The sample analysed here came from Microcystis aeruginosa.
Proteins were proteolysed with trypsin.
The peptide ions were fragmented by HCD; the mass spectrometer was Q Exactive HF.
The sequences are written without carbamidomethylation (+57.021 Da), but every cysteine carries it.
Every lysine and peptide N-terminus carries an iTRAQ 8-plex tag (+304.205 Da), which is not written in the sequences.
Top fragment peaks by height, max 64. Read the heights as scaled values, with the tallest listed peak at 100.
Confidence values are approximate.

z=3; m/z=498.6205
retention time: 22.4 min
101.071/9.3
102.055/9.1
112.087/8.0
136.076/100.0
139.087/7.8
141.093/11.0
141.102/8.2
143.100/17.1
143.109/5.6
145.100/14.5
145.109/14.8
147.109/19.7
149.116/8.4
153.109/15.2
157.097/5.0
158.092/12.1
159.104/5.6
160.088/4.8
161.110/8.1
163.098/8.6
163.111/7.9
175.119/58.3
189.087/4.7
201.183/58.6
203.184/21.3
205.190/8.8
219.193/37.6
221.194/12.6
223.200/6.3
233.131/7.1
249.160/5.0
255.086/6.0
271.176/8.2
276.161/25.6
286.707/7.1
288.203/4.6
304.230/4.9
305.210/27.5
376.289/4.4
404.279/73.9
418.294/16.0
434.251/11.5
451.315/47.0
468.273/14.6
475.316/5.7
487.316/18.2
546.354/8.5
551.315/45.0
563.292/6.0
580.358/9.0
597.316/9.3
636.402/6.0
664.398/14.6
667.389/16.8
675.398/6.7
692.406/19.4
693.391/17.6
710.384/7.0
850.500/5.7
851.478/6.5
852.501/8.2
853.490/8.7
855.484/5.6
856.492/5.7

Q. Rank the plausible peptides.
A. VM(ox)LYSEK, probability 0.99

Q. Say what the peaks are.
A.
102.055,Imm-E
136.076,Imm-Y
305.210,whole tag
376.289,a1
404.279,b1
451.315,y1
487.316,b2-CH4SO
551.315,b2
580.358,y2
636.402,a3
664.398,b3
667.389,y3

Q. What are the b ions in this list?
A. b1, b2 and b3.

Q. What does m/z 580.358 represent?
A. The peak at m/z 580.358 is the ion y2, which here means the last 2 residues (EK), charge 1+.

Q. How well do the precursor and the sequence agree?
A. m/z calculated: 498.6213. Resulting error: -1.6 ppm.

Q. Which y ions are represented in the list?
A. y1, y2 and y3.